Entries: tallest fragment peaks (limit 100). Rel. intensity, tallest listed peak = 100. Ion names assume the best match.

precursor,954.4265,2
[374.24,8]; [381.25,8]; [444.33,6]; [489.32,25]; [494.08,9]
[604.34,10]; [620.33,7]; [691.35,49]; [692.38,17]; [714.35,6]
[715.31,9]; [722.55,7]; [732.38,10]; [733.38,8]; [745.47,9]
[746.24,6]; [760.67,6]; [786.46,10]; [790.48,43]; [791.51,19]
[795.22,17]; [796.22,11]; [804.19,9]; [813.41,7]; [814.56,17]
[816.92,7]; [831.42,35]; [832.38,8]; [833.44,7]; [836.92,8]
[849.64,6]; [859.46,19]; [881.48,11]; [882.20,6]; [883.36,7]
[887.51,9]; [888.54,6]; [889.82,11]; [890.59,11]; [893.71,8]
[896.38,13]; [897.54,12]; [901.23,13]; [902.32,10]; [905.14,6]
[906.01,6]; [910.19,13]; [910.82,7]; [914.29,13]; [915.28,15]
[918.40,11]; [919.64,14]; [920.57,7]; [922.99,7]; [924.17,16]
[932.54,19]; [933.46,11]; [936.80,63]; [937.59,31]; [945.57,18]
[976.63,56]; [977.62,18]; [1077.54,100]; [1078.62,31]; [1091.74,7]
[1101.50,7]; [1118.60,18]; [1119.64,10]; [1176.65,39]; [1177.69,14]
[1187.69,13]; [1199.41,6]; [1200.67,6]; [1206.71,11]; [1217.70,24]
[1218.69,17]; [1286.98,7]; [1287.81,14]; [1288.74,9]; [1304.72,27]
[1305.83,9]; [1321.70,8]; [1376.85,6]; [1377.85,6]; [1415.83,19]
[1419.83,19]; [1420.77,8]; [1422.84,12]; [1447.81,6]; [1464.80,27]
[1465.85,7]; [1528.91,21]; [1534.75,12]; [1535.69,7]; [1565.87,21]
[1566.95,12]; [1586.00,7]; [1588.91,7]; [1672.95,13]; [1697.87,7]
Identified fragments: 374.24 (y3), 489.32 (y4), 691.35 (y6), 790.48 (y7), 919.64 (y8), 976.63 (y9), 1077.54 (y10), 1176.65 (y11), 1464.80 (y13), 1565.87 (y14), 906.01 (y16^2), 444.33 (b4), 732.38 (b6), 831.42 (b7), 932.54 (b8), 1118.60 (b10), 1217.70 (b11), 1419.83 (b13), 1534.75 (b14), 1447.81 (y13-NH3), 714.35 (b6-H2O), 715.31 (b6-NH3), 813.41 (b7-H2O), 814.56 (b7-NH3), 1101.50 (b10-NH3), 1200.67 (b11-NH3), 604.34 (b5 or y5), 1304.72 (y12 or b12), 945.57 (p-H2O^2), 692.38 (y6 13C), 791.51 (y7 13C), 832.38 (b7 13C), 920.57 (y8 13C), 933.46 (b8 13C), 977.62 (y9 13C), 1078.62 (y10 13C), 1119.64 (b10 13C), 1177.69 (y11 13C), 1218.69 (b11 13C), 1420.77 (b13 13C), 1465.85 (y13 13C), 1535.69 (b14 13C), 1566.95 (y14 13C)
Call: PNMTC[Carbamidomethyl]QVTGEVSDDNLK (99%)
Precursor error: -0.9 ppm | Intensity explained: 57% | Bonds covered: 11 of 16 | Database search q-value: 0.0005 | Protein match: Transition state regulatory protein AbrB (abrB, P08874) | Protein's organism: Bacillus subtilis | Residues whose order the peaks leave open: N2-M3, C5-Q6, S12-D13, N15-K17

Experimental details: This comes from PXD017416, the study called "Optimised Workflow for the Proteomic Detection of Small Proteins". The biological material was derived from Bacillus subtilis subsp. subtilis str. 168. Digestion of the proteins employed trypsin. Precursors were fragmented using CID. MS2 resolution: low (0.5 m/z tolerance).